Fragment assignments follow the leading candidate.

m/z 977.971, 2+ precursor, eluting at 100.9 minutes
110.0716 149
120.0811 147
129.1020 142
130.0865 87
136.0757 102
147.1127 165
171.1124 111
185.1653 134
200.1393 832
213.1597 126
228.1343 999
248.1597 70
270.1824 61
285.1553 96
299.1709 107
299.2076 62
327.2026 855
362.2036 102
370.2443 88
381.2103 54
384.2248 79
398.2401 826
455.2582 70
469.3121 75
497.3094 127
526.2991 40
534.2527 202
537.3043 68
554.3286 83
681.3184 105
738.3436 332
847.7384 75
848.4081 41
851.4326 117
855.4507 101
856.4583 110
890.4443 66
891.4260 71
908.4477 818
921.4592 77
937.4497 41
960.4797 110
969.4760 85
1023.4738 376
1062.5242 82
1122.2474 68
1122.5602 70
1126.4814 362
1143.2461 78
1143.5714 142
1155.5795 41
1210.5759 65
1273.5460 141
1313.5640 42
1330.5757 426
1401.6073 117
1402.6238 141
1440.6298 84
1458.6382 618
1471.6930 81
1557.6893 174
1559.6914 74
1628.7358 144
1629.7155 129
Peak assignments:
147.11,y1
248.16,y2
362.20,y3
534.25,y5
681.32,y6
738.34,y7
851.43,y8
908.45,y9
1023.47,y10
1126.48,y11
1273.55,y12
1330.58,y13
1401.61,y14
1458.64,y15
1557.69,y16
1628.74,y17
228.13,b2
327.20,b3
398.24,b4
497.31,b5
554.33,b6
129.10,y1-H2O
130.09,y1-NH3
890.44,y9-H2O
891.43,y9-NH3
1440.63,y15-H2O
381.21,b4-NH3
537.30,b6-NH3
200.14,a2
299.21,a3
370.24,a4
469.31,a5
171.11,VA internal
185.17,IV-CO internal
213.16,IV internal
270.18,VAV internal
285.16,VGAG internal
299.17,AVGA internal
120.08,immonium F
Putative IDs:
* NIVAVGAGFCDGLGFGDNTK [99%]
Calculated monoisotopic mass: 1953.9255 Da; Explained intensity: 82%; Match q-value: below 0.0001; Protein: Glycerol-3-phosphate dehydrogenase [NAD(+)], cytoplasmic (Gpd1, P13707); Residues: 205-224; Protein's organism: Mus musculus; Precursor neutral mass: 1953.927 Da; Order not fixed by the main ion series: N1-I2, G16-D17

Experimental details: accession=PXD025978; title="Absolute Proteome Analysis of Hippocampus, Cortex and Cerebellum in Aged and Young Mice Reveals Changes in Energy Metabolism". Species: Mus musculus. The sample: strain: C57BL/10J; extract: SDS lysate, MED FASP LysC and trypsin digest. Proteins were subjected to digestion with trypsin. How were the spectra acquired? On Q Exactive HF, using HCD.